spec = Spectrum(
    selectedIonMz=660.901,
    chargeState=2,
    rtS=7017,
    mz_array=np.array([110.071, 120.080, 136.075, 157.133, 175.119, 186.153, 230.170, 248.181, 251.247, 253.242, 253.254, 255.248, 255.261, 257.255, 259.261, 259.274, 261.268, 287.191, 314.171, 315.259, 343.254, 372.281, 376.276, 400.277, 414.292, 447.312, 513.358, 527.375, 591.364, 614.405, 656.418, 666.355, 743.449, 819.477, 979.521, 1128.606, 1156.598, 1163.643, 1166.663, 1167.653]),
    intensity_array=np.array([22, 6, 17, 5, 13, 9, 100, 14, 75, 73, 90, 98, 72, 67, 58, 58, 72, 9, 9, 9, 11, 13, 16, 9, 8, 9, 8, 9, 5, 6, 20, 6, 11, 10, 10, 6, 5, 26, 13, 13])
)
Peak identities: 230.170 whole tag | 287.191 b1 | 372.281 a2 | 376.276 y1 | 400.277 b2 | 447.312 y2 | 513.358 b3 | 614.405 b4 | 743.449 b5
Proposed sequence: [TMT6plex]-GILTEMAK[TMT6plex] (fairly confident, 90%)
Modified residues: a TMT 6/10/11-plex tag on the N-terminus and a TMT 6/10/11-plex tag on K8
Theoretical neutral mass: 1319.7889 Da
Bonds covered: 7 of 7
From protein: peptidylprolyl isomerase (MGAL_10B030930, A0A8B6EEC5)
Residues: 416-423
Precursor neutral mass: 1319.787 Da
Stretches of unproven order: none
Probable co-eluting peptide: [TMT6plex]-IAIEYIQSR, charge 2, m/z 661.39; its peaks: 175.119 y1 | 414.292 b2 | 527.375 b3 | 656.418 b4 | 666.355 y5 | 819.477 b5 | 979.521 y8

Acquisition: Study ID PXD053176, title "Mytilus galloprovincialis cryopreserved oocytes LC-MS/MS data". The sample was prepared from Mytilus galloprovincialis. Sample conditions: material: oocytes; multiplexed conditions: seawater control, DMSO 1.5 M, ethylene glycol 1.5 M, each cryoprotectant with flash freezing or monitored slow freezing; fraction: 5. The protein sample was treated with trypsin for digestion. MS instrument: LTQ Orbitrap Elite.